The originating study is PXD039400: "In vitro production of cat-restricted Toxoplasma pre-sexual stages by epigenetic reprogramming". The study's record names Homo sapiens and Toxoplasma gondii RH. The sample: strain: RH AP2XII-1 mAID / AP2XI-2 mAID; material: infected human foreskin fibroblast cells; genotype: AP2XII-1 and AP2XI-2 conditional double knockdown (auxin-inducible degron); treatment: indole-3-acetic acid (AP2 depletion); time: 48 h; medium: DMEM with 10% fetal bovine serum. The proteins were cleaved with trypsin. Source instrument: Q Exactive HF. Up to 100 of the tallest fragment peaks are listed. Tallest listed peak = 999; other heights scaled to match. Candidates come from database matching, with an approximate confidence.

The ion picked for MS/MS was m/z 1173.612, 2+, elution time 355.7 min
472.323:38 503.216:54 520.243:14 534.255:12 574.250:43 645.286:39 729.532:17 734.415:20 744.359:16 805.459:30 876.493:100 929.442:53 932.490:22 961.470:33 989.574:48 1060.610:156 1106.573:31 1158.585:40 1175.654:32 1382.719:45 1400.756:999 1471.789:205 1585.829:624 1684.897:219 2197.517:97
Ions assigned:
y4 472.323
y6 734.415
y7 805.459
y8 876.493
y9 989.574
y10 1060.610
y11 1175.654
y13 1400.756
y14 1471.789
y15 1585.829
y16 1684.897
b4 520.243
y13-18 1382.719
b4-17 503.216
b5-17 574.250
b6-17 645.286
b7-17 744.359
b9-17 929.442
Best candidate: QLYDAAVNAPQDAIAAFDAILR [near certain]
Elemental formula: C105H164N28O33; Matched intensity: 92%; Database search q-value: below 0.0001; Source protein: DNA helicase (BN1205_070150, A0A125YPL0); Position in protein: 257-278; Precursor neutral mass: 2345.209 Da; Order not shown by the fragments: Q1-D4, P10-Q11, F17-D18, A19-R22